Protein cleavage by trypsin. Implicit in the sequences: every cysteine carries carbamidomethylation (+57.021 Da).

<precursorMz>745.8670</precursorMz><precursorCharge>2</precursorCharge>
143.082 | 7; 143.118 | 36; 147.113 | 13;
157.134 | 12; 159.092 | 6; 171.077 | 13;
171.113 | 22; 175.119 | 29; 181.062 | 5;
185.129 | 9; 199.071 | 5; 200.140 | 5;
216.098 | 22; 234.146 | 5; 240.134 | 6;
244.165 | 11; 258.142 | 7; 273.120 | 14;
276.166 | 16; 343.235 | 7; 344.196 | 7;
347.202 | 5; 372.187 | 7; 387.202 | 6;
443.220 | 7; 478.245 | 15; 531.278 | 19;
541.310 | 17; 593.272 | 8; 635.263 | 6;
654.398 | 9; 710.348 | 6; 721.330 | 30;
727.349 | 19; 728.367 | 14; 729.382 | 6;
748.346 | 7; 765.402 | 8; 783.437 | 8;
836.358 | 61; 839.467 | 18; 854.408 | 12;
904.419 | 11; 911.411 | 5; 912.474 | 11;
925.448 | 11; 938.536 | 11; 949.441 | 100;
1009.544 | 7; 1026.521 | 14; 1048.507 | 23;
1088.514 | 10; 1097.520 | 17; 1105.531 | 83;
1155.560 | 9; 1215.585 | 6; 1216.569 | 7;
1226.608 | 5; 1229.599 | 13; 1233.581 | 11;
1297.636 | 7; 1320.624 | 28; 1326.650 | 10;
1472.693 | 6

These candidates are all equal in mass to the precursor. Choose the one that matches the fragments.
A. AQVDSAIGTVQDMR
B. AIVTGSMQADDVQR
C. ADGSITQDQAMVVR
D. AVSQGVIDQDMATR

AVSQGVIDQDMATR, candidate D.

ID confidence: 99%
Ions assigned: 143.12 -> a2, 171.11 -> b2, 175.12 -> y1, 216.10 -> internal SQ, 240.13 -> b3-H2O, 258.14 -> b3, 273.12 -> internal SQG, 276.17 -> y2, 347.20 -> y3, 372.19 -> internal VSQG, 443.22 -> b5, 478.25 -> y4, 593.27 -> y5, 710.35 -> y13(2+), 721.33 -> y6, 836.36 -> y7, 949.44 -> y8, 1048.51 -> y9, 1088.51 -> y10-NH3, 1105.53 -> y10, 1216.57 -> y11-NH3, 1233.58 -> y11, 1320.62 -> y12